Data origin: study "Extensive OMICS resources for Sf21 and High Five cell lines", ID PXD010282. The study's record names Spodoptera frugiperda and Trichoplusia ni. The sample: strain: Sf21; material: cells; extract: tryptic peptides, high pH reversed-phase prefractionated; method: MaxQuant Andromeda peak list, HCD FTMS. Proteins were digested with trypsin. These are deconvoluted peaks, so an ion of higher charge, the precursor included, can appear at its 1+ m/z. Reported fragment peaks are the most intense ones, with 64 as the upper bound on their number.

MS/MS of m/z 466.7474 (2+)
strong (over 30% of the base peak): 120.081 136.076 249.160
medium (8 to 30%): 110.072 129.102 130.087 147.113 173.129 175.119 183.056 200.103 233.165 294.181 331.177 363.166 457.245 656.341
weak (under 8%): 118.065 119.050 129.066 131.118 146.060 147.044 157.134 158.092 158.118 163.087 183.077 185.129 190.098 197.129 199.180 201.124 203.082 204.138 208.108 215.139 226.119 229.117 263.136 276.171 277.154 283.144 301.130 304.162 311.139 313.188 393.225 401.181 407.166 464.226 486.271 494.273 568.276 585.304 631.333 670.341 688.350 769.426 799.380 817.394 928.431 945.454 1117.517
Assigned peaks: {"y1": 147.113, "y2": 294.181, "y3": 457.245, "y4": 585.304, "y5": 656.341, "y6": 769.426, "b2": 277.154, "y1-H2O": 129.102, "y1-NH3": 130.087, "y2-H2O": 276.171, "y4-NH3": 568.276, "a2": 249.160, "internal IA-CO": 157.134, "internal IA": 185.129, "internal AQ": 200.103, "internal YF-CO": 283.144, "internal YF": 311.139, "internal IAQ": 313.188, "internal AQY": 363.166, "immonium F": 120.081, "immonium Y": 136.076}
Proposed peptides:
  YIAQYFK	very high
Modifications: none; Bonds covered: 6 of 6; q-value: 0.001; Neutral mass: 931.480 Da; Residues the ladder does not order: none